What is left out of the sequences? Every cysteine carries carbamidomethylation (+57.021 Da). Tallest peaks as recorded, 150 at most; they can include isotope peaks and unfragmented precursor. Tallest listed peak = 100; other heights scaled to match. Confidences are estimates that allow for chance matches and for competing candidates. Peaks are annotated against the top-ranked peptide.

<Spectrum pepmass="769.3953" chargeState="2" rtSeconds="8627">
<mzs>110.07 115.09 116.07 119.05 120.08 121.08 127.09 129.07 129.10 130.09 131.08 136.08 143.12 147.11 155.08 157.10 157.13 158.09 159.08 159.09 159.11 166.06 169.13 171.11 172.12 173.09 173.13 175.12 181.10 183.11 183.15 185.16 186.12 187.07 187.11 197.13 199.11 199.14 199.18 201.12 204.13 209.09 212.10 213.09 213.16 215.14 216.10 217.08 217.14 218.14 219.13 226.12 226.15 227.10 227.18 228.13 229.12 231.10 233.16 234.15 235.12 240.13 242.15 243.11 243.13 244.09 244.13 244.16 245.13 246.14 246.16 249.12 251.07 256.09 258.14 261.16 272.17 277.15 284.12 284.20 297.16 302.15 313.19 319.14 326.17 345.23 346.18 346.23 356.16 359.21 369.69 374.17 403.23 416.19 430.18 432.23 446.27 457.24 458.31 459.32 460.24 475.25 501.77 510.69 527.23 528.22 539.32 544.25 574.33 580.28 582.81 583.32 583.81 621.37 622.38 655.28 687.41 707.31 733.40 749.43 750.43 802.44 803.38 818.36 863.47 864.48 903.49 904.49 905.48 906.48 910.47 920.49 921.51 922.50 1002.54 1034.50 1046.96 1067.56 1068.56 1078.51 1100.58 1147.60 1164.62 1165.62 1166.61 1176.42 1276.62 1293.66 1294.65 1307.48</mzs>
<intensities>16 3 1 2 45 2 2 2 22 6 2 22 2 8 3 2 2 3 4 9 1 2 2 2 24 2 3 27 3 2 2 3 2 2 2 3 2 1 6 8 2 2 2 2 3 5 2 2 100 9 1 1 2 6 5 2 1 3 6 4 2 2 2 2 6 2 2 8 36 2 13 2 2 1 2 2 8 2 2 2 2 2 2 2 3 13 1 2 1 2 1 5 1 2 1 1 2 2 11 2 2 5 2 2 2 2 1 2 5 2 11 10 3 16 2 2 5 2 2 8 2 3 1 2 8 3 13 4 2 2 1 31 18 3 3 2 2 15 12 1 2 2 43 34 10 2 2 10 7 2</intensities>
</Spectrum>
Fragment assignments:
* 175.12 = y1
* 246.16 = y2
* 345.23 = y3
* 458.31 = y4
* 621.37 = y5
* 749.43 = y6
* 863.47 = y7
* 920.49 = y8
* 1067.56 = y9
* 1164.62 = y10
* 582.81 = y10++
* 1293.66 = y11
* 245.13 = b2
* 374.17 = b3
* 158.09 = y1-NH3
* 1147.60 = y10-NH3
* 1276.62 = y11-NH3
* 356.16 = b3-H2O
* 217.14 = a2
* 346.18 = a3
* 143.12 = int. VA-CO
* 171.11 = int. VA
* 185.16 = int. IV-CO
* 199.11 = int. EP-CO
* 209.09 = int. EP-H2O
* 213.16 = int. IV
* 215.14 = int. IE-CO
* 227.10 = int. EP
* 243.11 = int. NQ
* 243.13 = int. IE
* 277.15 = int. YI
* 284.20 = int. IVA
* 302.15 = int. PFG
* 319.14 = int. FGN
* 416.19 = int. PFGN
* 544.25 = int. PFGNQ
* 707.31 = int. PFGNQY
* 120.08 = imm. F
* 136.08 = imm. Y
* 121.08 = imm. F isotope
* 218.14 = a2 isotope
* 246.14 = b2 isotope
* 346.23 = y3 isotope
* 583.32 = y10++ isotope
* 622.38 = y5 isotope
* 750.43 = y6 isotope
* 1068.56 = y9 isotope
* 1165.62 = y10 isotope
Leading candidate: MIEPFGNQYIVAR
Match probability: 0.99
Elemental formula: C70H108N18O19S
Theoretical neutral mass: 1536.7759 Da
Share of listed intensity explained: 61%

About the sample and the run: The sample derives from Homo sapiens. Conditions of this sample: material: colon mucosa biopsy; clinical group: rheumatoid arthritis, gastrointestinal healthy; method: label-free LC-MS/MS, Q Exactive Plus, positive DDA. Digestion enzyme: trypsin. Fragmentation | HCD.